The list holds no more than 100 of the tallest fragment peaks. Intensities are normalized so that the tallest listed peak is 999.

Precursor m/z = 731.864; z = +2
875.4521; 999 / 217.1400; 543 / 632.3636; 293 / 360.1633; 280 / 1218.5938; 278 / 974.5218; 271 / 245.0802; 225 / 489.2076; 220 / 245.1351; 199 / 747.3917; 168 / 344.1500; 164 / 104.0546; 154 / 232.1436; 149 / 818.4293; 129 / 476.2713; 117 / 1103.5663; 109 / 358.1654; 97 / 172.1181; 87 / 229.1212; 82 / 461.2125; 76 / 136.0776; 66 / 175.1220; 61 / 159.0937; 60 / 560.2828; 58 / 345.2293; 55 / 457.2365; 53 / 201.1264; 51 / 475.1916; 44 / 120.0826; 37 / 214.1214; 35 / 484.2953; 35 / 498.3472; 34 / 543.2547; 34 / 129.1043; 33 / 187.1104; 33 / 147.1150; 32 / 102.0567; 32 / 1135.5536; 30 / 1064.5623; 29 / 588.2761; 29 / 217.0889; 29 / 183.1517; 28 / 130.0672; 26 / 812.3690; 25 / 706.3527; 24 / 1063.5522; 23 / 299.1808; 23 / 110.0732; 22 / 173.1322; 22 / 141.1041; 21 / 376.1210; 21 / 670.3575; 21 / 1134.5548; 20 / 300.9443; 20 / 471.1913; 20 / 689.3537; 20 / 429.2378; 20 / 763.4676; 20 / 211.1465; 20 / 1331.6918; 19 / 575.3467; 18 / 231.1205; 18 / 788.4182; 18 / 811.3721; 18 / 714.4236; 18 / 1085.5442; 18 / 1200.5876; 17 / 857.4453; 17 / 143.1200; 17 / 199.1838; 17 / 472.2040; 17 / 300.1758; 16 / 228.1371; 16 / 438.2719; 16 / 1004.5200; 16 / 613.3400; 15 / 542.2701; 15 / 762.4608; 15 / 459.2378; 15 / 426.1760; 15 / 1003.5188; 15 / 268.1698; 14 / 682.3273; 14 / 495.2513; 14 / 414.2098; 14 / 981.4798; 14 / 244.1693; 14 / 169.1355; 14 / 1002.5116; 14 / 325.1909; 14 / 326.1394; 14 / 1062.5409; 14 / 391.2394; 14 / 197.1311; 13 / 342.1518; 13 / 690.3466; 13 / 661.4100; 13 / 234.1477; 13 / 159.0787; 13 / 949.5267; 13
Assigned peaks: 175.1220 [y1], 232.1436 [y2], 345.2293 [y3], 476.2713 [y4], 575.3467 [y5], 632.3636 [y6], 747.3917 [y7], 818.4293 [y8], 875.4521 [y9], 974.5218 [y10], 1103.5663 [y11], 1218.5938 [y12], 1331.6918 [y13], 245.1351 [b2], 360.1633 [b3], 489.2076 [b4], 588.2761 [b5], 857.4453 [y9-18], 1200.5876 [y12-18], 342.1518 [b3-18], 217.1400 [a2], 461.2125 [a4], 560.2828 [a5], 201.1264 [internal-LD-28], 228.1371 [internal-VGA], 229.1212 [internal-LD], 231.1205 [internal-VM], 245.0802 [internal-DE], 326.1394 [internal-DEV-18], 344.1500 [internal-DEV], 358.1654 [internal-LDE], 457.2365 [internal-LDEV], 102.0567 [immonium E], 104.0546 [immonium M]
Suggested sequence: MLDEVGADGVMIGR, probability 99%
Matched intensity: 77%
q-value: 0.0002
Order not fixed by the main ion series: none

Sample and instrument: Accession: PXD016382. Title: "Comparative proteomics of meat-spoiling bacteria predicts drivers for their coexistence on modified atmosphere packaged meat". Recorded for this sample: material: bacterial cells; medium: meat simulation medium; time: exponential growth phase. Digestion: trypsin. Fragmentation: HCD; instrument: Q Exactive HF-X.